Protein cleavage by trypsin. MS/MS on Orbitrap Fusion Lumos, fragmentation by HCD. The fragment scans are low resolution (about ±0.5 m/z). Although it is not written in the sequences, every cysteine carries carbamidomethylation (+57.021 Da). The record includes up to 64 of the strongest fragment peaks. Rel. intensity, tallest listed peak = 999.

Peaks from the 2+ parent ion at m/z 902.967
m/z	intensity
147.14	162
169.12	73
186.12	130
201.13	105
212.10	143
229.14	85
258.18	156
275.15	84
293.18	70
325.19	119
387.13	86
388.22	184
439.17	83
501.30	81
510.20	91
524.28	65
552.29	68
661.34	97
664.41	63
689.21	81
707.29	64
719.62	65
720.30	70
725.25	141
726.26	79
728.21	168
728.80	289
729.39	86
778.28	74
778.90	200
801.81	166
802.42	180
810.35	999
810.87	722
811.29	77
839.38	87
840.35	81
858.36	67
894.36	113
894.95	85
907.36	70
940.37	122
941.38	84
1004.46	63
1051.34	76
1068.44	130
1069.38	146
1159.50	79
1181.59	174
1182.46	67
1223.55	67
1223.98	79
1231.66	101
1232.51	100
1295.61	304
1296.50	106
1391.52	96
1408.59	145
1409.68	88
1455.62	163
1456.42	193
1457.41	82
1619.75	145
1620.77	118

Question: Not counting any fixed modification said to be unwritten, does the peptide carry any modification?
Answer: Yes, the following: oxidation on M9.

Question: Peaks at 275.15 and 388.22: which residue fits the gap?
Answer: Peak-to-peak difference 113.07; matches leucine or isoleucine (L/I), residue mass 113.08.

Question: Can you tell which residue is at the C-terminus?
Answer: Lysine, K.

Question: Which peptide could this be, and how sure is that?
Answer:
1. GQPNLNLQM[Oxidation]EYLLQK | 99%

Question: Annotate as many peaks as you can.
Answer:
ion	m/z
y1	147.14
b2-NH3	169.12
b2	186.12
y2-NH3	258.18
y2	275.15
y3	388.22
y4	501.30
b5	510.20
y5	664.41
b7-NH3	720.30
y13++	810.35
precursor-NH3++	894.95
y7	940.37
y7 M+1	941.38
y8-NH3	1051.34
y8	1068.44
y9	1181.59
y9 M+1	1182.46
y10	1295.61
y10 M+1	1296.50
y11	1408.59
y11 M+1	1409.68
y13	1619.75
y13 M+1	1620.77

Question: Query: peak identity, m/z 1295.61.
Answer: What appears at m/z 1295.61 is y10, namely the last 10 residues (NLQMEYLLQK), charge 1+.

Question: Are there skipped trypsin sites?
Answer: No, none.